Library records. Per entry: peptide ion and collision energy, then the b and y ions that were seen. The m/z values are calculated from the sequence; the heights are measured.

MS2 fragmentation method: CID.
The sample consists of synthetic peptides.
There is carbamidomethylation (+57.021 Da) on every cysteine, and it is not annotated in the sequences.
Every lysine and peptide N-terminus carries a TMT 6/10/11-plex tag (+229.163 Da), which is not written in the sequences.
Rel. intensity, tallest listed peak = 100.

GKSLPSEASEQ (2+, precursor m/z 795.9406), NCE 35
    722.906 / 100 b_10++
    579.350 / 41 b_7++
    658.385 / 27 b_9++
    614.869 / 23 b_8++
    731.482 / 22 b_3
    844.566 / 20 b_4
    747.316 / 12 y_7
    644.450 / 6 b_2
    514.829 / 5 b_6++
    650.263 / 3 y_6
    1157.693 / 3 b_7
    1228.730 / 3 b_8
    1444.805 / 3 b_10
    860.400 / 2 y_8
    1028.651 / 2 b_6
    471.313 / 1 b_5++
    563.231 / 1 y_5
    1315.762 / 1 b_9

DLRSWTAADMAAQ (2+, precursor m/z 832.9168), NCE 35
    623.325 / 100 b_9++
    759.882 / 62 b_12++
    724.364 / 60 b_11++
    688.845 / 27 b_10++
    1320.636 / 12 y_12
    345.197 / 11 b_1
    614.382 / 8 b_3
    1518.757 / 6 b_12
    701.414 / 5 b_4
    1245.642 / 5 b_9
    530.293 / 4 b_7++
    565.811 / 3 b_8++
    677.292 / 3 y_7
    1059.578 / 3 b_7
    1130.616 / 3 b_8
    1376.683 / 3 b_10
    887.494 / 2 b_5
    988.541 / 2 b_6
    1447.720 / 2 b_11
    458.281 / 1 b_2
    494.774 / 1 b_6++
    778.340 / 1 y_8

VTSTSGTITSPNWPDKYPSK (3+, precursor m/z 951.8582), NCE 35
    540.845 / 100 y_5++
    845.472 / 94 y_10++
    1147.607 / 54 b_17++
    1292.761 / 53 y_7
    646.884 / 47 y_7++
    560.361 / 43 y_3
    888.988 / 36 y_11++
    739.924 / 30 y_8++
    1066.075 / 27 b_16++
    1263.168 / 27 y_19++
    863.467 / 25 b_7
    1164.631 / 24 b_10
    723.424 / 23 y_4
    976.551 / 20 b_8
    1077.599 / 20 b_9
    939.512 / 19 y_12++
    1080.682 / 18 y_5
    1075.088 / 16 y_15++
    1375.727 / 14 b_12
    705.398 / 13 b_5
    1118.604 / 13 y_16++
    1773.886 / 13 b_15
    1212.644 / 12 y_18++
    329.239 / 11 b_1
    376.276 / 10 y_1
    618.366 / 10 b_4
    996.054 / 9 y_13++
    1561.806 / 9 b_13
    517.318 / 8 b_3
    762.419 / 8 b_6
    1689.937 / 8 y_10
    1195.709 / 7 y_6
    430.286 / 5 b_2
    1169.128 / 5 y_17++
    463.308 / 4 y_2
    598.358 / 4 y_6++
    796.945 / 4 y_9++
    1478.841 / 4 y_8
    1776.969 / 4 y_11
    1046.578 / 2 y_14++
    1592.884 / 2 y_9
    1878.016 / 2 y_12
    1261.684 / 1 b_11

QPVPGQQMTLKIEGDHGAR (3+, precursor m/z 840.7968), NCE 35
    1041.077 / 100 b_15++
    1082.081 / 53 y_18++
    440.236 / 40 y_4
    984.020 / 33 y_16++
    358.229 / 14 b_1
    554.350 / 14 b_3
    955.053 / 10 b_13++
    1173.636 / 9 b_18++
    612.285 / 8 y_6
    890.531 / 6 b_12++
    555.263 / 5 y_5
    1138.117 / 4 b_17++
    455.282 / 3 b_2
    713.404 / 3 y_11++
    741.327 / 3 y_7
    854.411 / 3 y_8
    1109.606 / 3 b_16++
    606.338 / 2 y_9++
    778.924 / 2 y_12++
    1033.554 / 2 y_17++
    1095.582 / 2 b_8
    1211.669 / 2 y_9
    1309.714 / 2 b_10
    303.178 / 1 y_3
    708.424 / 1 b_5
    935.494 / 1 y_15++
    964.541 / 1 b_7
    1196.630 / 1 b_9
    1425.801 / 1 y_11

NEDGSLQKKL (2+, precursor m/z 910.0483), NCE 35
    616.411 / 100 y_7++
    1231.814 / 80 y_7
    588.283 / 76 b_3
    844.501 / 56 b_9++
    846.618 / 17 y_3
    974.676 / 12 y_4
    845.420 / 11 b_6
    473.256 / 10 b_2
    673.924 / 10 y_8++
    1346.841 / 10 y_8
    973.479 / 9 b_7
    489.360 / 7 y_2
    732.336 / 6 b_5
    1087.760 / 6 y_5
    1330.737 / 6 b_8
    344.213 / 5 b_1
    665.872 / 5 b_8++
    738.445 / 5 y_9++
    1475.883 / 4 y_9
    544.384 / 3 y_5++
    645.304 / 3 b_4
    1174.792 / 3 y_6

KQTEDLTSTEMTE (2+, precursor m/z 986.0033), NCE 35
    796.433 / 100 b_10++
    861.953 / 72 b_11++
    912.477 / 44 b_12++
    1060.604 / 22 b_5
    637.871 / 18 b_7++
    587.428 / 13 b_1
    681.387 / 11 b_8++
    1173.688 / 11 b_6
    945.577 / 9 b_4
    911.403 / 8 y_8
    1274.736 / 8 b_7
    731.911 / 6 b_9++
    715.487 / 4 b_2
    816.534 / 4 b_3
    1361.768 / 4 b_8
    1591.858 / 4 b_10
    697.271 / 2 y_6
    798.319 / 2 y_7
    1256.520 / 2 y_11
    1722.898 / 2 b_11
    610.239 / 1 y_5
    1462.815 / 1 b_9

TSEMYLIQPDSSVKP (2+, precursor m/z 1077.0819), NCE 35
    1019.550 / 100 b_14++
    954.480 / 49 b_6
    958.541 / 45 y_7
    1195.623 / 44 b_8
    841.396 / 23 b_5
    746.461 / 22 y_5
    1067.564 / 14 b_7
    1199.683 / 12 y_9
    473.328 / 10 y_2
    678.333 / 10 b_4
    1407.703 / 10 b_10
    547.292 / 8 b_3
    1312.767 / 8 y_10
    861.488 / 6 y_6
    1086.599 / 6 y_8
    659.429 / 5 y_4
    572.397 / 3 y_3
    656.887 / 3 y_10++
    1475.831 / 3 y_11
    1606.871 / 2 y_12
    1680.835 / 2 b_13
    911.977 / 1 y_14++

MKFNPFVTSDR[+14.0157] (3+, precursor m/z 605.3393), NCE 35
    813.442 / 100 b_10++
    490.294 / 74 b_4++
    835.431 / 43 y_7
    661.888 / 35 b_7++
    591.310 / 27 y_5
    612.354 / 27 b_6++
    189.135 / 14 y_1
    492.241 / 14 y_4
    538.820 / 14 b_5++
    433.272 / 12 b_3++
    712.412 / 10 b_8++
    979.580 / 10 b_4
    727.404 / 9 y_10++
    738.378 / 8 y_6
    359.738 / 7 b_2++
    548.775 / 7 y_9++
    361.211 / 5 b_1
    418.219 / 5 y_7++
    475.241 / 5 y_8++
    718.469 / 4 b_2
    949.474 / 4 y_8
    391.194 / 3 y_3
    755.928 / 3 b_9++
    865.537 / 3 b_3
    1096.542 / 2 y_9

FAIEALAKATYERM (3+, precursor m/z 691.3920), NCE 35
    651.913 / 100 b_8++
    884.008 / 87 b_12++
    848.469 / 65 y_13++
    737.955 / 43 b_10++
    761.440 / 35 b_5
    448.276 / 30 b_2
    561.360 / 30 b_3
    812.950 / 30 y_12++
    377.239 / 22 b_1
    756.408 / 22 y_11++
    306.159 / 17 y_2
    770.350 / 17 y_6
    819.487 / 17 b_11++
    874.524 / 17 b_6
    564.308 / 13 y_7++
    599.826 / 13 y_8++
    598.265 / 9 y_4
    656.368 / 9 y_9++
    699.313 / 9 y_5
    945.561 / 9 b_7
    1127.608 / 4 y_7
    1198.645 / 4 y_8

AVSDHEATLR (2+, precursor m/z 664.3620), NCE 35
    726.389 / 100 y_6
    602.335 / 97 b_4
    514.262 / 30 y_9++
    739.394 / 24 b_5
    460.288 / 21 y_4
    868.436 / 18 b_6
    928.448 / 15 y_8
    1027.517 / 13 y_9
    1153.605 / 11 b_9
    301.207 / 10 b_1
    400.276 / 9 b_2
    434.722 / 8 b_6++
    470.240 / 8 b_7++
    520.764 / 8 b_8++
    589.330 / 5 y_5
    370.200 / 4 b_5++
    487.308 / 4 b_3
    939.473 / 4 b_7
    577.306 / 3 b_9++
    841.416 / 3 y_7
    1040.521 / 3 b_8
    288.203 / 2 y_2
    363.698 / 2 y_6++
    389.251 / 2 y_3
    464.728 / 2 y_8++

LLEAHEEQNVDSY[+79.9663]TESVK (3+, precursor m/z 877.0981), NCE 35
    696.870 / 100 b_10++
    754.383 / 88 b_11++
    647.335 / 69 b_9++
    376.276 / 67 y_1
    1237.555 / 62 y_8
    792.466 / 55 y_5
    1122.528 / 42 y_7
    1034.459 / 41 b_15++
    797.899 / 38 b_12++
    793.477 / 37 b_5
    789.866 / 36 y_11++
    562.376 / 35 y_3
    590.314 / 29 b_8++
    1035.496 / 25 y_6
    854.387 / 24 y_12++
    691.419 / 22 y_4
    475.344 / 16 y_2
    461.763 / 15 b_6++
    585.381 / 15 b_3
    1051.562 / 15 b_7
    1022.957 / 13 y_15++
    922.520 / 12 b_6
    1336.624 / 12 y_9
    1578.725 / 12 y_11
    526.285 / 11 b_7++
    919.414 / 11 b_13++
    969.938 / 11 b_14++
    987.438 / 10 y_14++
    656.418 / 9 b_4
    343.254 / 8 b_1
    1127.509 / 8 b_17++
    1179.621 / 8 b_8
    1507.759 / 8 b_11
    668.815 / 7 y_9++
    918.909 / 7 y_13++
    1450.666 / 7 y_10
    1594.791 / 7 b_12
    1077.975 / 6 b_16++
    456.338 / 5 b_2
    518.252 / 5 y_6++
    1144.020 / 5 y_17++
    397.242 / 4 b_5++
    346.213 / 3 y_4++
    1087.478 / 3 y_16++
    1293.664 / 3 b_9
    1392.732 / 3 b_10
    619.281 / 2 y_8++

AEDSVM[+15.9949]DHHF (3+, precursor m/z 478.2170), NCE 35
    444.687 / 100 y_7++
    545.277 / 72 b_3
    632.309 / 67 b_4
    702.266 / 67 y_5
    634.282 / 48 b_9++
    731.377 / 29 b_5
    351.637 / 22 y_5++
    555.231 / 22 y_4
    440.204 / 19 y_3
    303.145 / 14 y_2
    401.171 / 12 y_6++
    430.250 / 12 b_2
    166.086 / 9 y_1
    565.753 / 5 b_8++
    220.606 / 3 y_3++
    502.201 / 3 y_8++
    801.335 / 3 y_6
    993.440 / 3 b_7
    278.119 / 2 y_4++
    301.207 / 2 b_1
    566.722 / 2 y_9++

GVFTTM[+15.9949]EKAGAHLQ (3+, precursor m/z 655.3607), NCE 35
    634.376 / 100 b_4
    784.431 / 20 b_11++
    852.961 / 10 b_12++
    720.402 / 5 b_9++
    684.883 / 4 b_8++
    748.913 / 4 b_10++
    397.219 / 2 y_3
    533.328 / 2 b_3
    541.811 / 2 y_8++
    596.315 / 2 y_6
    909.503 / 2 b_13++
    260.160 / 1 y_2
    477.290 / 1 y_7++
    525.278 / 1 y_5
    839.445 / 1 y_13++
    953.573 / 1 y_7